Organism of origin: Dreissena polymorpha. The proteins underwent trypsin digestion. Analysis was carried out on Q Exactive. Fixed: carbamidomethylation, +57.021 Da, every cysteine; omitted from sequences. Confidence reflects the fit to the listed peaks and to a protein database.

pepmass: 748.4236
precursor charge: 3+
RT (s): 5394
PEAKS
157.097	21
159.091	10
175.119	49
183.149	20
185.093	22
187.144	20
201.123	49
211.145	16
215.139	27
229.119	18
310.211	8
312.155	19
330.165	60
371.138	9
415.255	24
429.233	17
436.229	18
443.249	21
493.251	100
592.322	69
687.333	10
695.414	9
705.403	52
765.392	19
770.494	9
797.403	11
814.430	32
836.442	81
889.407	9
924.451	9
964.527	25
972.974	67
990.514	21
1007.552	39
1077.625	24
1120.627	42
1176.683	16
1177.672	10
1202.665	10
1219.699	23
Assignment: ITDIVTGNPLVIK(+43.01)MIVGFNR
Est. probability: 90%
Could also be: none
Modified residues: carbamylation on K13
Theoretical neutral mass: 2242.2508 Da
Precursor mass error: -0.8 ppm
Intensity explained: 78%
Bond coverage: 13 of 19
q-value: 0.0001
Source protein: Ras GTPase-activating-like protein IQGAP1 (DPMN_106592, A0A9D4K591)
Position in protein: 1163-1182
Organism: Dreissena polymorpha
Precursor neutral mass: 2242.249 Da
Order not fixed by the main ion series: I1-T2, V5-N8, P9-L10, F18-N19
Assignments:
y4	493.251
y7	836.442
y5	592.322
b3	330.165
y6	705.403
int VT	201.123
y1	175.119
y9	1120.627
y8	1007.552
b8	814.430
b2	215.139
a4	415.255
y10	1219.699
int VG	157.097
b4	443.249
y8-NH3	990.514
int PL-CO	183.149
a2	187.144
b3-H2O	312.155
int DI	229.119
y3	436.229
int TDIV	429.233
int PL	211.145
b8-NH3	797.403
y10-NH3	1202.665
b13-H2O^2+	695.414
int PLV	310.211